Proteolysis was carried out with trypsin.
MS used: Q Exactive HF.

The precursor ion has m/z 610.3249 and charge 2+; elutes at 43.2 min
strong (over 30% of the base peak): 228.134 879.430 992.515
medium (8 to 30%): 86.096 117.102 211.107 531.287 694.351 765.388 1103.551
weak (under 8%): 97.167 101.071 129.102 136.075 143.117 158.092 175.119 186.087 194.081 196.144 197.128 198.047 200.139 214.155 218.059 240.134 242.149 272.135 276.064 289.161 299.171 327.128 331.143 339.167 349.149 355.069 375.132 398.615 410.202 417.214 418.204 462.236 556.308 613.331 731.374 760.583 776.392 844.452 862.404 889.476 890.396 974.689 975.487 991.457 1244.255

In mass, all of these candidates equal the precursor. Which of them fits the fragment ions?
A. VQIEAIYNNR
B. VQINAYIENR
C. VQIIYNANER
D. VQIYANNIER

B, that is, VQINAYIENR. Number of matched b and y ions: 5 for A, 9 for B, 5 for C and 5 for D.

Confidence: confident
Peaks accounted for: y8+ 992.515 | y7+ 879.430 | b2+ 228.134 | y6+ 765.388 | y5+ 694.351 | immonium L/I 86.096 | b2-NH3+ 211.107 | y9-NH3+ 1103.551 | y4+ 531.287 | y2+ 289.161 | y8-NH3+ 975.487 | a2+ 200.139 | y7-NH3+ 862.404 | y1+ 175.119 | immonium Y 136.075 | y3+ 418.204 | int(INAY) 462.236 | y2-NH3+ 272.135 | y5-NH3++ 339.167 | int(NAY) 349.149 | immonium Q 101.071 | int(QI-CO) 214.155 | int(INA) 299.171 | y1-NH3+ 158.092 | int(NA) 186.087 | int(QI) 242.149